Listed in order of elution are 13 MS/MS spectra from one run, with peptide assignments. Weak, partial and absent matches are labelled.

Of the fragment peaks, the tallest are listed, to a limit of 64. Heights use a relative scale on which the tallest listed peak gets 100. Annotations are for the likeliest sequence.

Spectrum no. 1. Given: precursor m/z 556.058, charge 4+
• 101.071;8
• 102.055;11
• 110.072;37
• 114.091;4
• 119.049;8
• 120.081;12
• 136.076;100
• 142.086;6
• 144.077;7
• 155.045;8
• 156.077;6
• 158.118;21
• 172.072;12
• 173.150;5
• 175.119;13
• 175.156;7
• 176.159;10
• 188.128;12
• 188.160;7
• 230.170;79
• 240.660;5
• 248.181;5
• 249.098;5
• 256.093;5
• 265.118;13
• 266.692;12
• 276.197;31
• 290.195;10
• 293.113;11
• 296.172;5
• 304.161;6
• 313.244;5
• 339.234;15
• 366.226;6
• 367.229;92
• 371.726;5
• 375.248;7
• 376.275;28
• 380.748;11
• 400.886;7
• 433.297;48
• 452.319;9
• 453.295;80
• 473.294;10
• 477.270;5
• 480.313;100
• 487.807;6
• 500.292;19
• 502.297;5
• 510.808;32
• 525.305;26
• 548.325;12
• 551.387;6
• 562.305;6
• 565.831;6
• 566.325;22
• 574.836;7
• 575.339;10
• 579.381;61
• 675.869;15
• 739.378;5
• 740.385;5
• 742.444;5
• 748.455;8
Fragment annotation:
- immonium Q, 101.071
- immonium E, 102.055
- immonium H, 110.072
- immonium Y, 136.076
- intact tag, 230.170
- b2++, 240.660
- int(YE-CO), 265.118
- b3++, 290.195
- int(YE), 293.113
- a1, 339.234
- b1, 367.229
- b4++, 371.726
- y1, 376.275
- y2, 433.297
- a2, 452.319
- y4++, 453.295
- int(N(deam)K(tmt)), 473.294
- b2, 480.313
- y5-NH3++, 502.297
- y5++, 510.808
- y3, 548.325
- a3, 551.387
- y6-H2O++, 565.831
- y6-NH3++, 566.325
- y6++, 574.836
- y6++ isotope, 575.339
- b3, 579.381
- y8++, 675.869
- y9++, 740.385
- b4, 742.444
Plausible peptides:
1. (tmt)-HLVYESDQN(deam)K(tmt)DGK(tmt) - very strong
Mods: a TMT 6/10/11-plex tag on the N-terminus, deamidation on N9, a TMT 6/10/11-plex tag on K10 and a TMT 6/10/11-plex tag on K13 | Monoisotopic mass: 2220.1995 Da | Cleavages seen: 11 of 12 | Taxon: Mus musculus

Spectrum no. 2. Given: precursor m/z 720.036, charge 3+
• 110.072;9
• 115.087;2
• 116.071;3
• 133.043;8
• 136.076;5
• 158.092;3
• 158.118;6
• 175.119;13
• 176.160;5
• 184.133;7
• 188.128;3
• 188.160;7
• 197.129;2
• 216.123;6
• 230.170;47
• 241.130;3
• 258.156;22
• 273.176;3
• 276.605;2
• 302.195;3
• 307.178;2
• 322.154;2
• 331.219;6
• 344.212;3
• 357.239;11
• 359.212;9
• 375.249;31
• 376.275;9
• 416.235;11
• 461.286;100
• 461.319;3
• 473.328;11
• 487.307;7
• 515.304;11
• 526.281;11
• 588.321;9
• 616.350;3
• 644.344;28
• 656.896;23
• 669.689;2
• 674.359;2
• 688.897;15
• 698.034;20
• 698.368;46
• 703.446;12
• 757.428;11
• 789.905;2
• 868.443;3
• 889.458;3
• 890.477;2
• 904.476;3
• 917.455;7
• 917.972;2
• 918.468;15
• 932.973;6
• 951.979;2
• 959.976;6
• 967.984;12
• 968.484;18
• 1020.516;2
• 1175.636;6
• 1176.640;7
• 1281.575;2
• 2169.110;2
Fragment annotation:
- immonium C(cam), 133.043
- immonium Y, 136.076
- y1-NH3, 158.092
- y1, 175.119
- intact tag, 230.170
- y2-CH4SO, 258.156
- y2, 322.154
- a1, 331.219
- b1, 359.212
- b2, 416.235
- a3, 487.307
- b3, 515.304
- a4, 616.350
- b4, 644.344
- prec-CH4SO+++, 698.034
- prec-CH4SO+++ isotope, 698.368
- b5, 757.428
- a6, 889.458
- b6, 917.455
- b12++, 917.972
- b12++ isotope, 918.468
- y8-CH4SO, 1175.636
- y8-CH4SO isotope, 1176.640
Plausible peptides:
1. (tmt)-EGVELC(cam)PGNK(tmt)YEM(ox)R at M+2 - very strong
Mods: a TMT 6/10/11-plex tag on the N-terminus, carbamidomethylation on C6, a TMT 6/10/11-plex tag on K10 and oxidation on M13 | Monoisotopic mass: 2155.0808 Da | Cleavages seen: 8 of 13 | Taxon: Mus musculus

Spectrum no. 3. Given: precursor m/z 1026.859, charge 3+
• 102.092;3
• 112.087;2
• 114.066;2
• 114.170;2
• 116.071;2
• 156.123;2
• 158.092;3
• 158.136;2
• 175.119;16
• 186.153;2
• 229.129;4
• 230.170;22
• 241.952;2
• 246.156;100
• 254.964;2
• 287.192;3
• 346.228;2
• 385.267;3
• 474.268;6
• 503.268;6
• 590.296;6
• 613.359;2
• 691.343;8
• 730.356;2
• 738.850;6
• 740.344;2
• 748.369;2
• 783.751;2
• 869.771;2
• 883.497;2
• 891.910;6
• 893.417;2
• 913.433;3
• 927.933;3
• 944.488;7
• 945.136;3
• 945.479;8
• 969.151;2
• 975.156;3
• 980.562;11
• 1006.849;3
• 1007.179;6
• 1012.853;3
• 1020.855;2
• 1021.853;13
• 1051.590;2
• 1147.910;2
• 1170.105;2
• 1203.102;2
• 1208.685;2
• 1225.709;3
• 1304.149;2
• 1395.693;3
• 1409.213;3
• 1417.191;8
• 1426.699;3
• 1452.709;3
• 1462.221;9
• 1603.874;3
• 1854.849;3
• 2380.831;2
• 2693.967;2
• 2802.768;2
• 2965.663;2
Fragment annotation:
- immonium R-NH3, 112.087
- y1-NH3, 158.092
- y1, 175.119
- y2-NH3, 229.129
- intact tag, 230.170
- y2, 246.156
- b1, 287.192
- a2, 346.228
- y4, 474.268
- b3, 503.268
- b4, 590.296
- y9++, 613.359
- b5, 691.343
- b6-H2O, 730.356
- b12++, 738.850
- b6, 748.369
- b14++, 891.910
- b8, 944.488
- prec-H2O+++, 1020.855
- b18++, 1203.102
- y9-NH3, 1208.685
- y9, 1225.709
- b22++, 1417.191
- b23++, 1452.709
Plausible peptides:
1. (tmt)-GSESTGPVTC(cam)RDE(me)YAPPK(tmt)AELDAR - strong
Mods: a TMT 6/10/11-plex tag on the N-terminus, carbamidomethylation on C10, methylation on E13 and a TMT 6/10/11-plex tag on K18 | Monoisotopic mass: 3077.5494 Da | Cleavages seen: 13 of 23 | Taxon: Mus musculus

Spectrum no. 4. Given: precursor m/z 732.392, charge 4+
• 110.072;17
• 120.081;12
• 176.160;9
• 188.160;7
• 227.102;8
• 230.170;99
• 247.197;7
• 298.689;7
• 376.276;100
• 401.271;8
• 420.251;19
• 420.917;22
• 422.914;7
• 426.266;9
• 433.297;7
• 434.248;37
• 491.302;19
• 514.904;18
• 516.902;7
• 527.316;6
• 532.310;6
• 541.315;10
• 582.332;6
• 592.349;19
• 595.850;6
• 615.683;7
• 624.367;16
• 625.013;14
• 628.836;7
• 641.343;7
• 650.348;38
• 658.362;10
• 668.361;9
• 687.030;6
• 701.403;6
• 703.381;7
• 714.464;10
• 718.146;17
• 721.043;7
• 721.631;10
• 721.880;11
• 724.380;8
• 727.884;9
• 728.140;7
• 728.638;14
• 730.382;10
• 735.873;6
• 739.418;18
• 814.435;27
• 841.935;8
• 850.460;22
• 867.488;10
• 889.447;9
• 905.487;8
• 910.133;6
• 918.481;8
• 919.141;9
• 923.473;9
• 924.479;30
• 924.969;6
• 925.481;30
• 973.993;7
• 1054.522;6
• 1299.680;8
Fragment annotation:
- immonium F, 120.081
- int(PE), 227.102
- intact tag, 230.170
- y1, 376.276
- b2-NH3, 426.266
- b6++, 434.248
- y2, 491.302
- b8-H2O++, 532.310
- b8++, 541.315
- y3, 592.349
- b4-NH3, 624.367
- b12+++, 625.013
- b9-H2O++, 641.343
- b9++, 650.348
- b14+++, 687.030
- int(SK(tmt)EE), 703.381
- prec-H2O++++, 727.884
- prec-NH3++++, 728.140
- y4, 739.418
- y10++, 814.435
- b6-NH3, 850.460
- b6, 867.488
- y11++, 923.473
- y6, 925.481
- y12++, 973.993
- y7, 1054.522
- b9, 1299.680
Plausible peptides:
1. (tmt)-GRPTPEITW(diox)SK(tmt)EEGEFTDK(tmt) - strong
Mods: a TMT 6/10/11-plex tag on the N-terminus, dioxidation on W9, a TMT 6/10/11-plex tag on K11 and a TMT 6/10/11-plex tag on K19 | Monoisotopic mass: 2925.5329 Da | Cleavages seen: 11 of 18 | Taxon: Mus musculus

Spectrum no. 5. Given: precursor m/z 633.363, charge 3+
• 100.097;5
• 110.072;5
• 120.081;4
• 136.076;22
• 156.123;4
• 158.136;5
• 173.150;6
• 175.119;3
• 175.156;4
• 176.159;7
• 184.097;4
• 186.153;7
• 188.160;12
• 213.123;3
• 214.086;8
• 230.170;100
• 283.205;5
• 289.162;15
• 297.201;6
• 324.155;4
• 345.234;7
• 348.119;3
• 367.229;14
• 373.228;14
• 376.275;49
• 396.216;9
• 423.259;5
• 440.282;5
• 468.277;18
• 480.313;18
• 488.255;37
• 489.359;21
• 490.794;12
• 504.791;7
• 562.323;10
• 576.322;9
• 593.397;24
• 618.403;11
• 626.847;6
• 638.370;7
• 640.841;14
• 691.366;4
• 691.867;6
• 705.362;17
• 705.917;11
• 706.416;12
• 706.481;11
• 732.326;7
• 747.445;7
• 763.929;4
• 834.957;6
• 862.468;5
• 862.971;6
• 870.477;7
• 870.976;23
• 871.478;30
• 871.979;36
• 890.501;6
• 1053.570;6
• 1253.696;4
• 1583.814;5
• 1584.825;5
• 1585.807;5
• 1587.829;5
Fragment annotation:
- immonium Y, 136.076
- intact tag, 230.170
- a1, 345.234
- b1, 373.228
- y1, 376.275
- b3++, 423.259
- b2, 488.255
- y2, 489.359
- b4++, 504.791
- b5++, 576.322
- y3, 618.403
- b6++, 640.841
- b7++, 705.362
- y7++, 705.917
- y7++ isotope, 706.416
- y4, 747.445
- y5, 890.501
- y6, 1053.570
Plausible peptides:
1. (tmt)-E(me)DK(tmt)YE(me)EEIK(tmt) - strong
Mods: a TMT 6/10/11-plex tag on the N-terminus, methylation on E1, a TMT 6/10/11-plex tag on K3, methylation on E5 and a TMT 6/10/11-plex tag on K9 | Monoisotopic mass: 1897.0653 Da | Cleavages seen: 8 of 8

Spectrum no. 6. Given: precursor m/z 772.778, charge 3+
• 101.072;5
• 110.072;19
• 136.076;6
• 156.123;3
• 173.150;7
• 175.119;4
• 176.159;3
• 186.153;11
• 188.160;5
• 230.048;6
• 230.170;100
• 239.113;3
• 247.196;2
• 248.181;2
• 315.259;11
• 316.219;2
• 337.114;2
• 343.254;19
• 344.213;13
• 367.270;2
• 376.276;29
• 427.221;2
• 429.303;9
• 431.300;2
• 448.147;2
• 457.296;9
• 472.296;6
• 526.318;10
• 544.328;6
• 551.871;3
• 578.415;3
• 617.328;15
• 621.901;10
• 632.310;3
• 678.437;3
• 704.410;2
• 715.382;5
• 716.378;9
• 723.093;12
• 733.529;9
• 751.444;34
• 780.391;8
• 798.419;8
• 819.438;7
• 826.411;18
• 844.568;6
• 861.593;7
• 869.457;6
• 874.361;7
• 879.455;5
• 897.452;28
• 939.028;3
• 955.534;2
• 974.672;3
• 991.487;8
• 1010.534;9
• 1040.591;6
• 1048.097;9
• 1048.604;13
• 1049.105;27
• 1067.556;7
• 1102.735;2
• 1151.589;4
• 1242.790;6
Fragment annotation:
- immonium Q, 101.072
- intact tag, 230.170
- a1, 315.259
- b1, 343.254
- y2++, 367.270
- y1, 376.276
- y3++, 431.300
- b2, 472.296
- y5++, 551.871
- y2, 733.529
- prec-CH4SO+++, 751.444
- a5, 798.419
- b5, 826.411
- y3-NH3, 844.568
- y3, 861.593
- a6, 869.457
- b6, 897.452
- y4, 974.672
- b7, 1010.534
- b8, 1067.556
- y5, 1102.735
- y7-CH4SO, 1242.790
Plausible peptides:
1. (tmt)-IED(-h2o)EQALGM(ox)QLQK(tmt)K(tmt) - moderate
2. (tmt)-IEDE(-h2o)QALGM(ox)QLQK(tmt)K(tmt) - very weak
The fragments leave the site open.

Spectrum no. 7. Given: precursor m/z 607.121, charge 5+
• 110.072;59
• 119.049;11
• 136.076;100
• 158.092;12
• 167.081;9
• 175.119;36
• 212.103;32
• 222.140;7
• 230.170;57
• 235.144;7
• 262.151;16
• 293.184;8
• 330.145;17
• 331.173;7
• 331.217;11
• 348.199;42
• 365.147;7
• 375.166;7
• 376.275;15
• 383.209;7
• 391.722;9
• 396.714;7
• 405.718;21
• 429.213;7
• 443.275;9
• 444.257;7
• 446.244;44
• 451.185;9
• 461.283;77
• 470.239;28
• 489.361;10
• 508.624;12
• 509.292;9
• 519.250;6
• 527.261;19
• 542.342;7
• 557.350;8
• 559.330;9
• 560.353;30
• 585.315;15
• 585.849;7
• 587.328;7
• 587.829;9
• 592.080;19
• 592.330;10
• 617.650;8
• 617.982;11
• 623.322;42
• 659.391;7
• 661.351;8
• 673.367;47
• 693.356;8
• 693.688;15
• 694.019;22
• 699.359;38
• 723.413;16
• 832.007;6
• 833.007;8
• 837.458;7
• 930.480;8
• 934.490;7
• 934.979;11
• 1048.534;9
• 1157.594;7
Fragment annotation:
- immonium H, 110.072
- immonium Y, 136.076
- y1-NH3, 158.092
- y1, 175.119
- int(PN), 212.103
- intact tag, 230.170
- y2, 262.151
- y3-H2O, 331.173
- b1, 331.217
- int(PNY), 375.166
- b5-H2O++, 396.714
- b5++, 405.718
- y4-H2O, 444.257
- b2, 446.244
- b6++, 470.239
- b9+++, 508.624
- b7++, 527.261
- b3, 559.330
- b13+++, 623.322
- b4, 673.367
- b15+++, 699.359
- b15++, 1048.534
Plausible peptides:
1. (tmt)-TDLNHENLK(tmt)GGDDLDPNYVLSSR at M+1 - strong
Mods: a TMT 6/10/11-plex tag on the N-terminus and a TMT 6/10/11-plex tag on K9 | Monoisotopic mass: 3029.5460 Da | Cleavages seen: 12 of 22 | Taxon: Mus musculus

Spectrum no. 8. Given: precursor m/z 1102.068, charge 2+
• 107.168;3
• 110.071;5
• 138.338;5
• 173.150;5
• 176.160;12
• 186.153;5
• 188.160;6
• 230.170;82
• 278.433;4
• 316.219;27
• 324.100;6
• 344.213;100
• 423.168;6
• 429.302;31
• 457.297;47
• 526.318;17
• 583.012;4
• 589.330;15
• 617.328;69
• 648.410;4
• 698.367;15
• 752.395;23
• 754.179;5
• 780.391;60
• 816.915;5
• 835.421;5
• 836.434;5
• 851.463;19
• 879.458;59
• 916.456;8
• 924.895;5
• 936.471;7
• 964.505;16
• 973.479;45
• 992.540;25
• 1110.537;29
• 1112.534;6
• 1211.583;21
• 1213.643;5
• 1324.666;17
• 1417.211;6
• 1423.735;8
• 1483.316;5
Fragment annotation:
- immonium H, 110.071
- intact tag, 230.170
- a1, 316.219
- int(C(cam)Y), 324.100
- b1, 344.213
- int(C(cam)YV), 423.168
- a2, 429.302
- b2, 457.297
- int(D(-h2o)AK(tmt)), 526.318
- a3, 589.330
- b3, 617.328
- a4, 752.395
- b4, 780.391
- a5, 851.463
- b5, 879.458
- y6, 916.456
- b13++, 964.505
- y7, 973.479
- b6, 992.540
- y8, 1110.537
- y9, 1211.583
- y10, 1324.666
- y11, 1423.735
Plausible peptides:
1. (tmt)-NIC(cam)YVITHGD(-h2o)AK(tmt)DQE - weak
2. (tmt)-NIC(cam)YVITHGDAK(tmt)D(-h2o)QE - weak
The fragments leave the site open.

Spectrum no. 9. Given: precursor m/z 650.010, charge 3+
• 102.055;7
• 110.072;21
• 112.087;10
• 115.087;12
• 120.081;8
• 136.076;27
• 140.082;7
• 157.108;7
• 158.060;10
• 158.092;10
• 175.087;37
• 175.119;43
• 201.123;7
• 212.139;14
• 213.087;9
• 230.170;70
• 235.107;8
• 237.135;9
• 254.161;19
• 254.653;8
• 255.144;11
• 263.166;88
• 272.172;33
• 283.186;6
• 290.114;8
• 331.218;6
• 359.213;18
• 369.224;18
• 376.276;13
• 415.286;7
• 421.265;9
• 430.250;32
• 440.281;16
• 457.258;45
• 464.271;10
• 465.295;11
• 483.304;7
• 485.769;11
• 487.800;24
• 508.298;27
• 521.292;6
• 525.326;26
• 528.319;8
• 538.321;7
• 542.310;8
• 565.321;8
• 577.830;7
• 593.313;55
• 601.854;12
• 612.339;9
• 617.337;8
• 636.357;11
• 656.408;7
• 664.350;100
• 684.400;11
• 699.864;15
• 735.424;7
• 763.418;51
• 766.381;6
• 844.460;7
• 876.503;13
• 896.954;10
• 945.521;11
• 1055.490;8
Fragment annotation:
- immonium E, 102.055
- immonium R-NH3, 112.087
- immonium Y, 136.076
- y1-H2O, 157.108
- y1-NH3, 158.092
- y1, 175.119
- int(LS), 201.123
- intact tag, 230.170
- int(AY), 235.107
- y2-H2O, 254.161
- y4-NH3++, 254.653
- y2-NH3, 255.144
- y4++, 263.166
- y2, 272.172
- int(SW(ox)), 290.114
- a1, 331.218
- b1, 359.213
- b2, 430.250
- y4-NH3, 508.298
- y4, 525.326
- a3, 565.321
- b3, 593.313
- y5-H2O, 636.357
- b4, 664.350
- a5, 735.424
- b5, 763.418
- y6-NH3, 766.381
- b6, 876.503
- b7-H2O, 945.521
- y8-NH3, 1055.490
Plausible peptides:
1. (tmt)-EAYAVLSW(ox)EEPRPR - moderate

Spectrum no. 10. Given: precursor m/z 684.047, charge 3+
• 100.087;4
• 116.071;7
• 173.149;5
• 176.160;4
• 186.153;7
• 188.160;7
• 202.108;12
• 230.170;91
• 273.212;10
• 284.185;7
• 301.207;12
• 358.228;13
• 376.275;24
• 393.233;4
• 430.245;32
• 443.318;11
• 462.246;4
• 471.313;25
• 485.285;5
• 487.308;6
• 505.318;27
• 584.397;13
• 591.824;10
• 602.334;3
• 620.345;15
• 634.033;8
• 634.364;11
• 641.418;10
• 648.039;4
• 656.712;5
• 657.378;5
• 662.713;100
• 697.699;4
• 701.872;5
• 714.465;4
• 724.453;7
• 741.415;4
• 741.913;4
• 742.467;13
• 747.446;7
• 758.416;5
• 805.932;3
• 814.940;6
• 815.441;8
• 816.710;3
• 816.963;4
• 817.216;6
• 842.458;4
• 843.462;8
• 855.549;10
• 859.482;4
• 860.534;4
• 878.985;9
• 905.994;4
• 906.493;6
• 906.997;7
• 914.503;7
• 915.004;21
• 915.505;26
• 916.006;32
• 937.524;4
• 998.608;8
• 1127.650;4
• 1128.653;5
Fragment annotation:
- intact tag, 230.170
- a1, 273.212
- b1, 301.207
- b2, 358.228
- y1, 376.275
- y5-CH4SO++, 430.245
- a3, 443.318
- y5++, 462.246
- b3, 471.313
- y2-H2O, 487.308
- y2, 505.318
- b4, 584.397
- y3-H2O, 602.334
- y3, 620.345
- b5, 641.418
- prec-CH4SO+++, 662.713
- b6-H2O, 724.453
- b6, 742.467
- b7, 855.549
- y5-CH4SO, 859.482
- b8, 998.608
- b9, 1127.650
- b9 isotope, 1128.653
Plausible peptides:
1. (tmt)-AGLLGTLE(me)EM(ox)RDEK(tmt) - strong
2. (tmt)-AGLLGTLEE(me)M(ox)RDEK(tmt) - very weak
The fragments leave the site open.
Mods: a TMT 6/10/11-plex tag on the N-terminus, methylation on E8, oxidation on M10 and a TMT 6/10/11-plex tag on K14 | Monoisotopic mass: 2049.1182 Da | Cleavages seen: 12 of 13 | Taxon: Mus musculus

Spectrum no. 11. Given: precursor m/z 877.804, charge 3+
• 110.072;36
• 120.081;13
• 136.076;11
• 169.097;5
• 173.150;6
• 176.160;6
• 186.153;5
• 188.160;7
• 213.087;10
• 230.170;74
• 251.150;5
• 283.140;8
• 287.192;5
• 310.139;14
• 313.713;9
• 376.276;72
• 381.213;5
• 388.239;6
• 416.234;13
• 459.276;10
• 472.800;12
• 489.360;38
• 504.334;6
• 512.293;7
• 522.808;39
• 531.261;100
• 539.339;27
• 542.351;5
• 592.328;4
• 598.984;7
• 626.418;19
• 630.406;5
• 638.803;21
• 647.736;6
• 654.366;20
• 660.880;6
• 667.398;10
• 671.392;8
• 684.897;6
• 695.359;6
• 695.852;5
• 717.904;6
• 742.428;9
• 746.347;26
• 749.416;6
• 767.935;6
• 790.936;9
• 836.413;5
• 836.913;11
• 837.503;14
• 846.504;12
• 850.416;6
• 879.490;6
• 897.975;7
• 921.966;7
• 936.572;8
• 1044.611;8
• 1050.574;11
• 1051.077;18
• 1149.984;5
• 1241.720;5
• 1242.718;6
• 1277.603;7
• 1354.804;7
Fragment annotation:
- immonium H, 110.072
- immonium F, 120.081
- immonium Y, 136.076
- int(PA), 169.097
- int(DP), 213.087
- intact tag, 230.170
- int(HL), 251.150
- int(PAN), 283.140
- b1, 287.192
- y3++, 313.713
- y1, 376.276
- a2, 388.239
- b2, 416.234
- y2, 489.360
- b3, 531.261
- y3, 626.418
- b9++, 638.803
- int(PFRTED), 746.347
- y12-H2O++, 790.936
- b13++, 836.413
- b13++ isotope, 836.913
- y5, 846.504
- y16++, 1050.574
- y16++ isotope, 1051.077
- y9, 1241.720
- y9 isotope, 1242.718
- y10, 1354.804
Plausible peptides:
1. (tmt)-GEDPFRTEDLPANLGYHLK(tmt) at M+1 - very strong
Mods: a TMT 6/10/11-plex tag on the N-terminus and a TMT 6/10/11-plex tag on K19 | Monoisotopic mass: 2629.3906 Da | Cleavages seen: 10 of 18 | Taxon: Mus musculus

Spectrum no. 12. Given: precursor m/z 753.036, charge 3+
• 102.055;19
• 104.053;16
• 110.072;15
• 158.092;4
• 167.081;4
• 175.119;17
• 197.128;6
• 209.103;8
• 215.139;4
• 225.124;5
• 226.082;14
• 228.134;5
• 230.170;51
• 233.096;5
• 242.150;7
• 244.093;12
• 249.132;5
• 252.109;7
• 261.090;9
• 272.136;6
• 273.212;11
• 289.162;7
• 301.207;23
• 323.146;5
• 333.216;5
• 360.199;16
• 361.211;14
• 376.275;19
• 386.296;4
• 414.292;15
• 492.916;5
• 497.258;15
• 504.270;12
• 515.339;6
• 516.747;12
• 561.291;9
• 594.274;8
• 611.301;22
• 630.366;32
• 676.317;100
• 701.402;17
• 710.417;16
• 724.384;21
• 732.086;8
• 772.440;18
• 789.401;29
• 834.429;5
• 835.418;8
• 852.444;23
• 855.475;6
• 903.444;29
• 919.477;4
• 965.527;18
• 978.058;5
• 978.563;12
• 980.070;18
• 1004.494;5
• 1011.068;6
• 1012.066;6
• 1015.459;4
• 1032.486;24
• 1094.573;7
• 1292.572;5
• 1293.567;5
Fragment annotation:
- immonium E, 102.055
- immonium M, 104.053
- immonium H, 110.072
- y1-NH3, 158.092
- y1, 175.119
- int(HA), 209.103
- int(NE-H2O), 226.082
- int(LN), 228.134
- intact tag, 230.170
- int(EM-CO), 233.096
- int(IQ), 242.150
- int(NE), 244.093
- y4++, 249.132
- int(NH), 252.109
- int(EM), 261.090
- y2-NH3, 272.136
- y2, 289.162
- int(NHA), 323.146
- a1, 333.216
- y3, 360.199
- b1, 361.211
- y4, 497.258
- b2, 504.270
- b3, 561.291
- y5-NH3, 594.274
- y5, 611.301
- b4, 676.317
- y6, 724.384
- b5, 789.401
- y7-NH3, 835.418
- y7, 852.444
- b6, 903.444
- y8, 965.527
- a7, 1004.494
- b7-NH3, 1015.459
- b7, 1032.486
- y9, 1094.573
- b9, 1292.572
- b9 isotope, 1293.567
Plausible peptides:
1. (tmt)-ME(me)GDLNEMEIQLNHANR - strong
Mods: a TMT 6/10/11-plex tag on the N-terminus and methylation on E2 | Monoisotopic mass: 2256.0830 Da | Cleavages seen: 16 of 16

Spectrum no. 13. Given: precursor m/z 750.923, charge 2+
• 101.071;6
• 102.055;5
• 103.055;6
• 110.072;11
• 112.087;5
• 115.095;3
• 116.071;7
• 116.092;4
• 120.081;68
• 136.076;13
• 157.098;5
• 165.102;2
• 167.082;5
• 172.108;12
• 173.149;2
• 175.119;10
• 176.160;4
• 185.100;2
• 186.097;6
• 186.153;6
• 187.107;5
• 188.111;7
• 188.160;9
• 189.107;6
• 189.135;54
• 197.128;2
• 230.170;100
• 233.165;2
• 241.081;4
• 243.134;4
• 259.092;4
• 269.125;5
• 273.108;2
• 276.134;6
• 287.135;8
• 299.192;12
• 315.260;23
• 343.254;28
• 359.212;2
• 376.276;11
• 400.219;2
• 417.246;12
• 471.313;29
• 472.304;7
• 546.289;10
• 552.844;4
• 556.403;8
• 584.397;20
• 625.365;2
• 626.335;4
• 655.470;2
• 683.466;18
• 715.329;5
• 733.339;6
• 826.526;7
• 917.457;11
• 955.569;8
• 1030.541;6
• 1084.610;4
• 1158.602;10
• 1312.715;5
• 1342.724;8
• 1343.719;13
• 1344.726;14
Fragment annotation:
- immonium Q, 101.071
- immonium E, 102.055
- y1-NH3, 172.108
- y1, 189.135
- intact tag, 230.170
- y2-NH3, 287.135
- a1, 315.260
- b1, 343.254
- y3-NH3, 400.219
- y3, 417.246
- b2, 471.313
- y4, 546.289
- a3, 556.403
- b3, 584.397
- a4, 655.470
- b4, 683.466
- b5, 826.526
- y7, 917.457
- b6, 955.569
- y8, 1030.541
- b7, 1084.610
- y9, 1158.602
- b9, 1312.715
Plausible peptides:
1. (tmt)-IQLVE(me)EELDR(me) - strong
Mods: a TMT 6/10/11-plex tag on the N-terminus, methylation on E5 and methylation on R10 | Monoisotopic mass: 1499.8398 Da | Cleavages seen: 8 of 9

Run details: Organism(s): Mus musculus. Conditions of this sample: strain: C57BL/6 background; material: tibialis anterior muscle; health: mixed: healthy and Duchenne muscular dystrophy models; multiplexed genotypes: wild type, mdx, mdx52 (3 mice each); fraction: IEF fraction 64. Cleavage enzyme: trypsin. Instrument: Q Exactive; fragmentation: HCD.